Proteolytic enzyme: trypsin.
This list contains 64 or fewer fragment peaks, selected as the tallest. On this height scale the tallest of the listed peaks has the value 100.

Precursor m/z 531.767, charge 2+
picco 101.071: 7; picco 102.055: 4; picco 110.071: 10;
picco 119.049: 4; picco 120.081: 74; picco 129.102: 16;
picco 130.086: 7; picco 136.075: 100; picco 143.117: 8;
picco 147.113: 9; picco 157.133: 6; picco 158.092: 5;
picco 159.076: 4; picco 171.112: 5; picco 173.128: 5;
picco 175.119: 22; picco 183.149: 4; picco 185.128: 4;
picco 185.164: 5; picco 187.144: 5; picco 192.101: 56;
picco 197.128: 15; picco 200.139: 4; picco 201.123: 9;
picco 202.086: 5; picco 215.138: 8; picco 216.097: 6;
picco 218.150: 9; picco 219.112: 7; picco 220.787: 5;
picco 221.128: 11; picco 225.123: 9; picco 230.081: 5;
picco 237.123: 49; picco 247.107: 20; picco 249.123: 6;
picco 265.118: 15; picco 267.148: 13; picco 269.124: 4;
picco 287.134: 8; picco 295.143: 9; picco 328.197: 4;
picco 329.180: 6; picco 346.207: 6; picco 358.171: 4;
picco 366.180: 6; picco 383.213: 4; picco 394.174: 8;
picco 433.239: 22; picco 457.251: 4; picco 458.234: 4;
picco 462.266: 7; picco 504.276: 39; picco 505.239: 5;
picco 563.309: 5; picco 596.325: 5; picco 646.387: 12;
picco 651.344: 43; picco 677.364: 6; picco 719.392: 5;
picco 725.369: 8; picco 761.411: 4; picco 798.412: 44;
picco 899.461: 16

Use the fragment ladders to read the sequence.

The precursor is at m/z 531.767, its charge is 2+, and its neutral mass is 1061.519 Da.

With water plus a proton (19.018) as the starting point, the y ladder from the C-terminus reads:
y1 147.113: +128.095 = K
y2 218.150: +71.037 = A
y3 346.207: +128.057 = Q
y4 433.239: +87.032 = S
y5 504.276: +71.037 = A
y6 651.344: +147.068 = F
y7 798.412: +147.068 = F
y8 899.461: +101.049 = T
What is left from the last y ion to MH+: 163.07 = Y

YTFFASQAK matches; calculated mass 1061.518 Da.

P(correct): 99%
Fragment matches: 101.071 is Imm-Q, 120.081 is Imm-F, 129.102 is y1-H2O, 130.086 is y1-NH3, 136.075 is Imm-Y, 147.113 is y1, 159.076 is internal AS, 200.139 is y2-H2O, 201.123 is y2-NH3, 216.097 is internal SQ, 218.150 is y2, 219.112 is internal FA, 221.128 is internal TF-CO, 237.123 is a2, 247.107 is b2-H2O, 249.123 is internal TF, 265.118 is b2, 267.148 is internal FF-CO, 269.124 is internal ASQ-H2O, 287.134 is internal ASQ, 295.143 is internal FF, 328.197 is y3-H2O, 329.180 is y3-NH3, 346.207 is y3, 358.171 is internal ASQA, 366.180 is internal FFA, 394.174 is b3-H2O, 433.239 is y4, 504.276 is y5, 651.344 is y6, 798.412 is y7, 899.461 is y8